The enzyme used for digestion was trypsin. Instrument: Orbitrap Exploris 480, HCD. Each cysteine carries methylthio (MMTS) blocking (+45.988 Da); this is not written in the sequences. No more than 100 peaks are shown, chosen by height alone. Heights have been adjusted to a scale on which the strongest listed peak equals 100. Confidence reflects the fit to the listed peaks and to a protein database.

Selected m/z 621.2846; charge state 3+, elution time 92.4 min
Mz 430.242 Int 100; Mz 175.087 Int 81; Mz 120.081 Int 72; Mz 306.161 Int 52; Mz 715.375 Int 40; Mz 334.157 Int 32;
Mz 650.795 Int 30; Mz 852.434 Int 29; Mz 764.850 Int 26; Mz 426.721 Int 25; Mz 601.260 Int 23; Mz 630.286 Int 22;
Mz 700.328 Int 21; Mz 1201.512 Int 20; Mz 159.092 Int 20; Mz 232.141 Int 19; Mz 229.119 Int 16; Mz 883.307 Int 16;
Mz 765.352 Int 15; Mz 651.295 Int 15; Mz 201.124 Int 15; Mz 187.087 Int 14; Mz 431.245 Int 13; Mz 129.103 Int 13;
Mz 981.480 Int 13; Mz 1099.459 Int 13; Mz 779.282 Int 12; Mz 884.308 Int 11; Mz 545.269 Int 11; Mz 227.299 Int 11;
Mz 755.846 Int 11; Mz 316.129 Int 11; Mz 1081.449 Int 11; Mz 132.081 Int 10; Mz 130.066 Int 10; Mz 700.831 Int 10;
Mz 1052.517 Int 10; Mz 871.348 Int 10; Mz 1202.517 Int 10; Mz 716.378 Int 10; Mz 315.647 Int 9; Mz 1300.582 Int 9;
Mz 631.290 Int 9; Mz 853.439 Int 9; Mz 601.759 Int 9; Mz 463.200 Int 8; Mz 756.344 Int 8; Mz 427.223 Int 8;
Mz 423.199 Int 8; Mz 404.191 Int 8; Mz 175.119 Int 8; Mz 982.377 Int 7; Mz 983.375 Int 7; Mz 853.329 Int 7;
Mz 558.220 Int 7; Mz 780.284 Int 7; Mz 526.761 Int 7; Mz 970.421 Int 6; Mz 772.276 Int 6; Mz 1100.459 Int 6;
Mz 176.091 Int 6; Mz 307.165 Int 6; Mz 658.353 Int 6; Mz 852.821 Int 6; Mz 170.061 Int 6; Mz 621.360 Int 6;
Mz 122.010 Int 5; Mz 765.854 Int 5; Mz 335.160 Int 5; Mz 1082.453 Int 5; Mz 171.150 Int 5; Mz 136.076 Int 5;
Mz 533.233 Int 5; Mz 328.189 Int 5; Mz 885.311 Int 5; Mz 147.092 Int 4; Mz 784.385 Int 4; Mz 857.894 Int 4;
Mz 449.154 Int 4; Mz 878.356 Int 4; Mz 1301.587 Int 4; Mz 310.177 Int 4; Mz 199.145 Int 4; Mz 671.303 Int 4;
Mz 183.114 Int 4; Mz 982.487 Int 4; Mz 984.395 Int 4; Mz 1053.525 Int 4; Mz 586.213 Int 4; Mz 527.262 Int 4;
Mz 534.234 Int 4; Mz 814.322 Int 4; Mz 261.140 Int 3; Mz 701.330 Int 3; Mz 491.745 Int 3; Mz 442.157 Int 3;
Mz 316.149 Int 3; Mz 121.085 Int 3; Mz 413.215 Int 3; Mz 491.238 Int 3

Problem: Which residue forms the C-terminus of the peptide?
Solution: Arginine [R].

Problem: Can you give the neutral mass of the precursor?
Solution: Neutral mass = 3 × (m/z − 1.00728) = 1860.832 Da.

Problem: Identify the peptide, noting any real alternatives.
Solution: {"FWEVVCAEHGIDPTGR": "99%"}

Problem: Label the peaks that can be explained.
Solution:
m/z 120.081: Imm-F
m/z 121.085: Imm-F iso1
m/z 159.092: Imm-W
m/z 171.150: internal VV-CO
m/z 175.119: y1
m/z 199.145: internal VV
m/z 201.124: internal EV-CO
m/z 229.119: internal EV
m/z 232.141: y2
m/z 306.161: a2
m/z 307.165: a2 iso1
m/z 310.177: internal EVV-H2O
m/z 316.129: internal WE
m/z 328.189: internal EVV
m/z 334.157: b2
m/z 335.160: b2 iso1
m/z 413.215: y4-NH3
m/z 423.199: internal HGID
m/z 426.721: y8(2+)
m/z 427.223: internal IDPT
m/z 430.242: y4
m/z 431.245: y4 iso1
m/z 449.154: internal VCAE
m/z 463.200: b3
m/z 491.238: y9(2+)
m/z 491.745: y9(2+) iso1
m/z 526.761: y10(2+)
m/z 527.262: y10(2+) iso1
m/z 545.269: y5
m/z 601.260: y11(2+)
m/z 601.759: y11(2+) iso1
m/z 650.795: y12(2+)
m/z 651.295: y12(2+) iso1
m/z 658.353: y6
m/z 700.328: y13(2+)
m/z 700.831: y13(2+) iso1
m/z 701.330: y13(2+) iso2
m/z 715.375: y7
m/z 716.378: y7 iso1
m/z 755.846: y14-H2O(2+)
m/z 756.344: y14-H2O(2+) iso1
m/z 764.850: y14(2+)
m/z 765.352: y14(2+) iso1
m/z 765.854: y14(2+) iso2
m/z 852.434: y8
m/z 853.439: y8 iso1
m/z 857.894: y15(2+)
m/z 981.480: y9
m/z 982.487: y9 iso1
m/z 1052.517: y10
m/z 1053.525: y10 iso1
m/z 1201.512: y11
m/z 1202.517: y11 iso1
m/z 1300.582: y12
m/z 1301.587: y12 iso1